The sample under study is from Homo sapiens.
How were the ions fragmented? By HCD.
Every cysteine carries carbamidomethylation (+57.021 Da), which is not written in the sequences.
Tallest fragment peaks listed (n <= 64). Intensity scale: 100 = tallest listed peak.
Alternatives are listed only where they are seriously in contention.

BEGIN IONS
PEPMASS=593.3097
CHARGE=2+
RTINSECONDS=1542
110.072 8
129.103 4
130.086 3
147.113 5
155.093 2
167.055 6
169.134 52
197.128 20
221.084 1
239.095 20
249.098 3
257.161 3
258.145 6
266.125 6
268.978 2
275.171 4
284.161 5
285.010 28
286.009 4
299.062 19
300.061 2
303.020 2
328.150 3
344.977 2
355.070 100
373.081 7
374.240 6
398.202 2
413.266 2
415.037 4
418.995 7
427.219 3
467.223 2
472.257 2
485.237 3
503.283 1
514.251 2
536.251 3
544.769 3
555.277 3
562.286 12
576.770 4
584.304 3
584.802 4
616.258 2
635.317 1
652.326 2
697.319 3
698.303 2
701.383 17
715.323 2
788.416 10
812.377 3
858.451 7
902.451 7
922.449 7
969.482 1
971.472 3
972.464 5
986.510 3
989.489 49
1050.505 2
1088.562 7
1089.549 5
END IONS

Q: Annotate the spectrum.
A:
y1	147.113
y2	275.171
y3	374.240
y4	503.283
y6	701.383
y7	788.416
y8	902.451
y9	989.489
y10	1088.562
b2	197.128
b3	284.161
b4	398.202
b5	485.237
b8	812.377
y1-18	129.103
y1-17	130.086
y2-18	257.161
y2-17	258.145
y9-18	971.472
y9-17	972.464
b5-18	467.223
a2	169.134
precursor-18(2+)	584.304
precursor-17(2+)	584.802
PTE internal	328.150
PTEV internal	427.219
PTEVQ internal	555.277

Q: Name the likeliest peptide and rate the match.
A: PVSNSPTEVQK, near certain, 99%

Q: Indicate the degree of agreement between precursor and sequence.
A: The error is +1.0 ppm relative to the theoretical m/z of 593.3091.

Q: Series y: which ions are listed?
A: y1, y2, y3, y4, y6, y7, y8, y9 and y10.

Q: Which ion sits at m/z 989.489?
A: The signal at m/z 989.489 is annotated y9: the last 9 residues (SNSPTEVQK), charge 1+.

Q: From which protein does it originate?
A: Solute carrier family 22 member 16 (SLC22A16, Q86VW1), residues 333 to 343.